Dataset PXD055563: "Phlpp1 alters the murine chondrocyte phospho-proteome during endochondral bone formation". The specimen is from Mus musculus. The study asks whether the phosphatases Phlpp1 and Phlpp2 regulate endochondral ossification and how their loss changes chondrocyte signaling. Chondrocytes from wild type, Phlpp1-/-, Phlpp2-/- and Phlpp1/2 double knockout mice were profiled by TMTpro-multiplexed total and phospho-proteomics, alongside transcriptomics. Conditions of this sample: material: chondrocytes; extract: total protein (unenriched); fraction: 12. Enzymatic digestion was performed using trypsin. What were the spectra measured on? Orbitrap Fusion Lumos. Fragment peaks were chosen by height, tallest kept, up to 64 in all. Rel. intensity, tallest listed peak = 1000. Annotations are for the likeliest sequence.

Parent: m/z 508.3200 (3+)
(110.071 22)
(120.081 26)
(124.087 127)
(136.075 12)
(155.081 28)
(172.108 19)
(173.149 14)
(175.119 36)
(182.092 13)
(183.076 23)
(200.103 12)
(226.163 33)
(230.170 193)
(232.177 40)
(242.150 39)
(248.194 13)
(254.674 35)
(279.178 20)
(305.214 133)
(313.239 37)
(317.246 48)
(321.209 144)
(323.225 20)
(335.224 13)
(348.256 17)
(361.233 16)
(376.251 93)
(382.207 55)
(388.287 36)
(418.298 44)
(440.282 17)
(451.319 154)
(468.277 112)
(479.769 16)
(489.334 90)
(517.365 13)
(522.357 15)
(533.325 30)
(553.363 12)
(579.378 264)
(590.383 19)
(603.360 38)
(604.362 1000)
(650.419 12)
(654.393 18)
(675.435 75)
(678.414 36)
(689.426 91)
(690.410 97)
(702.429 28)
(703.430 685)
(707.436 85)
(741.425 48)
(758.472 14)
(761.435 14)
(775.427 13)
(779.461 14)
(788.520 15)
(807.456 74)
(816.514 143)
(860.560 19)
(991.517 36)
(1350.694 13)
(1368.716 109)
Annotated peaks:
451.32	y1
226.16	y1(2+)
254.67	y2(2+)
579.38	y3
707.44	y4
376.25	b1
489.33	b2
604.36	b3
703.43	b4
816.51	b5
689.43	y4-H2O
690.41	y4-NH3
348.26	a1
675.44	a4
788.52	a5
172.11	internal QA-CO
200.10	internal QA
242.15	internal IQ
305.21	cleaved tag
Best candidate: [TMTpro]-ALDVIQAGK[TMTpro] (0.99)
PTMs: a TMTpro tag on the N-terminus and a TMTpro tag on K9; Elemental formula: C56[13C]14H121N13[15N]4O19; Monoisotopic mass: 1521.9376 Da; Matched intensity: 64%; Bond coverage: 8 of 8; Species: Mus musculus; Stretches of unproven order: none